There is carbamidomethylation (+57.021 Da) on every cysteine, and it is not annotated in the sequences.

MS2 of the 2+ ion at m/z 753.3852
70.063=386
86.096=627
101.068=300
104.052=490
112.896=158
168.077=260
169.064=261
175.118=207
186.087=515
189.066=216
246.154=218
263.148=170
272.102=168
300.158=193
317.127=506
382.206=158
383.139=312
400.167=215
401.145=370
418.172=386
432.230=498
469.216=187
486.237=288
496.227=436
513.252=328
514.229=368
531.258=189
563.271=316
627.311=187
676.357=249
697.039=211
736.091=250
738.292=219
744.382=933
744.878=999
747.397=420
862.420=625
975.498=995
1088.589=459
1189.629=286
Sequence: QGMTILDALMWAR (0.99)
Calculated mass: 1504.7530 Da
Cleavages seen: 11 of 12
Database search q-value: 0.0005
Source protein: Succinate dehydrogenase (sdhB, I3R8D6)
Position in protein: 83-95
Protein's organism: Haloferax mediterranei
Precursor neutral mass: 1504.756 Da
Order not shown by the fragments: Q1-G2
Fragment ions: 175.118 (y1); 246.154 (y2); 432.230 (y3); 563.271 (y4); 676.357 (y5); 747.397 (y6); 862.420 (y7); 975.498 (y8); 1088.589 (y9); 1189.629 (y10); 186.087 (b2); 317.127 (b3); 418.172 (b4); 531.258 (b5); 168.077 (b2-H2O); 169.064 (b2-NH3); 400.167 (b4-H2O); 401.145 (b4-NH3); 513.252 (b5-H2O); 514.229 (b5-NH3); 627.311 (b6-NH3); 744.382 (precursor-H2O 2+); 744.878 (precursor-NH3 2+); 86.096 (imm(L/I)); 104.052 (imm(M))

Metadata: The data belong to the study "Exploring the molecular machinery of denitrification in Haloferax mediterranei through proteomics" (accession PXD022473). Source species: Haloferax mediterranei ATCC 33500. Proteins were subjected to digestion with trypsin. Ions fragmented via CID.